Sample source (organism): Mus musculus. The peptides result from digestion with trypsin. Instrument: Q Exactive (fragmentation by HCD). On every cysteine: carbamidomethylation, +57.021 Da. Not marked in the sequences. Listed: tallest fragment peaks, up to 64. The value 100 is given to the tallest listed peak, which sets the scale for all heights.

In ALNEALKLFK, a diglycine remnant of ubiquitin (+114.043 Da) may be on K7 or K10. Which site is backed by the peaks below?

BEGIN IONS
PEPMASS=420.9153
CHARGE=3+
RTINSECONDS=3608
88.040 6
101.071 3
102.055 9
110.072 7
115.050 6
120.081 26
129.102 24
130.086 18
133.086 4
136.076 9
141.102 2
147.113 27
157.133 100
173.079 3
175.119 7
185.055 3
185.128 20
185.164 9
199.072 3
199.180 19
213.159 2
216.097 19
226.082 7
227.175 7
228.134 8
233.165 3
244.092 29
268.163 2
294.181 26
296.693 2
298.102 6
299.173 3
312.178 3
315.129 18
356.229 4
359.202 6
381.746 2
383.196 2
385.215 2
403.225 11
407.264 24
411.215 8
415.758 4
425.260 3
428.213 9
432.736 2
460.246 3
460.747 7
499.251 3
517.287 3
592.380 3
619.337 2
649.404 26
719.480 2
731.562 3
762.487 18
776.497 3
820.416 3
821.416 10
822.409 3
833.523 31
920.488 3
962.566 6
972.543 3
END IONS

It is K7, and not K10, that fits y1 at 147.113, y2 at 294.181 and y3 at 407.264. The site of modification is K7; the peptide is ALNEALK[GG]LFK.

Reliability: very high, 99%
Explained peaks: y1 147.113; y2 294.181; y3 407.264; y4 649.404; y5 762.487; y5^2 381.746; y6 833.523; y7 962.566; b2 185.128; b3 299.173; b4 428.213; b5 499.251; y1-18 129.102; y1-17 130.086; a2 157.133; int(NE-28) 216.097; int(NE-18) 226.082; int(LN) 228.134; int(NE) 244.092; int(NEA) 315.129; int(LK[GG]) 356.229; imm(E) 102.055; imm(F) 120.081